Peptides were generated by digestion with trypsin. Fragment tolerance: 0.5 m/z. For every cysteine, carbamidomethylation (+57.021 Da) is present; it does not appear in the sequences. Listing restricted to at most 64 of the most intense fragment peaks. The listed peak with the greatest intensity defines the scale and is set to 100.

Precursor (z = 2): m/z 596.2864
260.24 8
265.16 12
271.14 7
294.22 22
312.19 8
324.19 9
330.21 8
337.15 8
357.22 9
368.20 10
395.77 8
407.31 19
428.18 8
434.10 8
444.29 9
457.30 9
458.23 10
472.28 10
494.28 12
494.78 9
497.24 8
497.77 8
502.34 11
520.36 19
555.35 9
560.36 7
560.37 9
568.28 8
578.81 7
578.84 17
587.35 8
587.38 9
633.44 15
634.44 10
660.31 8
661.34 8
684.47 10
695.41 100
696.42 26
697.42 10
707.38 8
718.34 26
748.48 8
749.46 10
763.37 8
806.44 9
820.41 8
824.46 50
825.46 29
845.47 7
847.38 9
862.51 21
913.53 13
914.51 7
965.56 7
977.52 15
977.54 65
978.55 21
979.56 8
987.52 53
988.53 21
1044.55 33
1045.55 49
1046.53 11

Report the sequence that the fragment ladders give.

Neutral precursor mass: 1190.558 Da, from m/z 596.2864 at charge 2+.

y ladder from the C-terminus, baseline water + proton = 19.018:
y2 294.22: +275.20 = perhaps C(+57.02) + D, or F + K/Q, or K/Q + M(+15.99) (order unknown)
y3 407.31: +113.09 = L/I
y4 494.28: +86.97 = S
y6 695.41: +201.13 = perhaps N + S (order unknown)
y7 824.46: +129.05 = E
y8 987.52: +163.06 = Y
y9 1044.55: +57.03 = G
MH+ exceeds the last y ion by 147.02, corresponding to F

b ladder, starting at 1.007 for a proton, read from the N-terminus:
b? 368.20: +367.19 = a stretch that the mass alone does not identify
b? 497.24: +129.04 = E
b? 1045.55: +548.31 = a stretch that the mass alone does not identify
From the end of the b ladder to the whole peptide (MH+, less water): 128.00 = K/Q

b 1045.55 plus y 294.22 differs from the neutral mass plus two protons by 147.20 = F

Putting the steps together: FGYE<gap 201.13>SLF(K/Q). This is not a full sequence. Each L may be isoleucine.

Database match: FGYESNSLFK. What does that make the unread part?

SN weighs 201.075, for the gap of 201.13.
Total: 1190.561 Da calculated, 1190.558 Da from the precursor.

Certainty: firm
Explained peaks: y2 (294.22), b3 (368.20), y3 (407.31), y4 (494.28), b4 (497.24), precursor-H2O^2 (587.38), y6 (695.41), y6 iso1 (696.42), y7-H2O (806.44), y7 (824.46), y7 iso1 (825.46), y8 (987.52), y8 iso1 (988.53), y9 (1044.55), b9 (1045.55), b9 iso1 (1046.53)